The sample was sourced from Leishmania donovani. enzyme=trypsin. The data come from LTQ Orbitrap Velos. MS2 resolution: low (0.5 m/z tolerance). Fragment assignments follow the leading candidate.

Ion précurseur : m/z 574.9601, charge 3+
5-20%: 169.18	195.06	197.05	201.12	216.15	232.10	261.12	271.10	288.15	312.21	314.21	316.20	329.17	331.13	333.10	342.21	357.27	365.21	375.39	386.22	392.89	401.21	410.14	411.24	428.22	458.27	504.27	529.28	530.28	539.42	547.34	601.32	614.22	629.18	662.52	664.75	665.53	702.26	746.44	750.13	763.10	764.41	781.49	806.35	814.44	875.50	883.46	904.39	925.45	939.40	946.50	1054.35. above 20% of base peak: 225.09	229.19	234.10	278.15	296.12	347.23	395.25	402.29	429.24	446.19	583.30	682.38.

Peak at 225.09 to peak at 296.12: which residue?
A gap of 71.03 fits alanine (A), residue mass 71.04.

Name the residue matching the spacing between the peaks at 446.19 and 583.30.
gap=137.11; residue=histidine (H); residue mass=137.06

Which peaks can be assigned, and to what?
446.19 -> y4, 583.30 -> y5, 682.38 -> y6, 781.49 -> y7, 939.40 -> y9, 411.24 -> y11 3+, 664.75 -> y12 2+, 750.13 -> y14 2+, 225.09 -> b2, 296.12 -> b3, 395.25 -> b4, 392.89 -> b7 2+, 331.13 -> y3-H2O, 428.22 -> y4-H2O, 429.24 -> y4-NH3, 764.41 -> y7-NH3, 278.15 -> b3-H2O, 197.05 -> a2

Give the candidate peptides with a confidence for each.
SHAVPYEGTVVHPSSR
Assignment confidence: 99%

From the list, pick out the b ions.
b2, b3, b4 and b7.

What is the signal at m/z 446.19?
Assignment for m/z 446.19: y4, i.e. the last 4 residues (PSSR), charge 1+.